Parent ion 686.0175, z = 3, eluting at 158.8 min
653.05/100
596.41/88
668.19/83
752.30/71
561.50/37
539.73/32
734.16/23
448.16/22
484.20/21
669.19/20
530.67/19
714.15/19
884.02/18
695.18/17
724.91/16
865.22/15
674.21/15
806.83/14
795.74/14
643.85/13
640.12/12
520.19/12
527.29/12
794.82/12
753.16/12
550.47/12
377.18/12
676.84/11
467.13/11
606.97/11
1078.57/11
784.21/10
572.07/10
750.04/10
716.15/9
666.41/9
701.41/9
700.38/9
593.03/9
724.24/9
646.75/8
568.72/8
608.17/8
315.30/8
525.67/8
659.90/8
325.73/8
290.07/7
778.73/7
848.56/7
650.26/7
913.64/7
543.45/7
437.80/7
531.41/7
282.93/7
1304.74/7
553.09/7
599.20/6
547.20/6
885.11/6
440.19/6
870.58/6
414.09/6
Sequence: (+229.16)-FNPIETFLLGSC(+57.02)ASDR, 0.99
PTMs: a TMT 6/10/11-plex tag on the N-terminus and carbamidomethylation on C12
Molecular formula: C88[13C]4H143N22[15N]O28S
Share of listed intensity explained: 45%
Bond coverage: 8 of 15
Protein: DDB1- and CUL4-associated factor 13 (DCAF13, Q9NV06)
Position in protein: 204-219
Species: Homo sapiens
Stretches of unproven order: F1-I4, E5-F7, A13-S14, D15-R16
Explained peaks: 290.07 (y_2); 377.18 (y_3 or b_1); 448.16 (y_4); 539.73 (b_7^2+); 596.41 (b_8^2+); 643.85 (b_9-H2O^2+); 653.05 (b_9^2+); 695.18 (y_6); 701.41 (b_4); 724.91 (b_11^2+); 734.16 (y_7-H2O); 752.30 (y_7); 753.16 (y_7 13C); 865.22 (y_8); 884.02 (b_14^2+); 1078.57 (b_7); 1304.74 (b_9)

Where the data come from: The sample material stems from Homo sapiens. enzyme=trypsin. Recorded with CID fragmentation (instrument: Orbitrap Fusion Lumos). Low-resolution MS/MS; allow 0.5 m/z on fragment masses.